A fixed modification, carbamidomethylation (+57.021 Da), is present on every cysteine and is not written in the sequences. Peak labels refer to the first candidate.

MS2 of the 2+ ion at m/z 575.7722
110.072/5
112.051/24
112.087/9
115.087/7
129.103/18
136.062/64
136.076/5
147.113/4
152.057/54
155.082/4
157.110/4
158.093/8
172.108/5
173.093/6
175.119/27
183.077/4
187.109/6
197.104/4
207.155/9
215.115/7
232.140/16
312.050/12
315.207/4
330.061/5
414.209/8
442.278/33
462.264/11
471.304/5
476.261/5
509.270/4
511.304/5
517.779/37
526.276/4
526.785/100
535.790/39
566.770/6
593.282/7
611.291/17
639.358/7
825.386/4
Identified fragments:
  175.119 y1
  232.140 y2
  442.278 y4
  414.209 b4
  157.110 y1-H2O
  158.093 y1-NH3
  215.115 y2-NH3
  511.304 y5-H3PO4
  639.358 y6-H3PO4
  462.264 y9-H3PO4^2
  183.077 b2-H2O
  611.291 b6-H3PO4
  173.093 a2
  526.785 prec-H3PO4^2
  566.770 prec-H2O^2
  112.087 imm. R-NH3
Putative IDs:
* EAGRQS[Phospho]PIGR (almost certain, 99%)
PTMs: phosphorylation on S6
Precursor mass error: +0.6 ppm
Matched intensity: 44%
Backbone bonds with an ion: 4 of 9
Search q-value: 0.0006
Source protein: Acetylserotonin methytransferase-like protein (NCU03132, Q7SDV8)
Position in protein: 50-59
Residues the ladder does not order: E1-R4, Q5-S6, P7-I8

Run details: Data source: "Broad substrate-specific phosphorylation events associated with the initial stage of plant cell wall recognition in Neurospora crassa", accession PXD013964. Derived from Neurospora crassa. Sample conditions: strain: FGSC 2489; genotype: wild type; medium: Vogel's salts, pre-grown on 2% sucrose; treatment: D-galacturonic acid + L-rhamnose; dose: 1 mM each; time: 2 minute; extract: IMAC phosphopeptide enrichment. The enzyme used for digestion was trypsin. Data were collected on Q Exactive.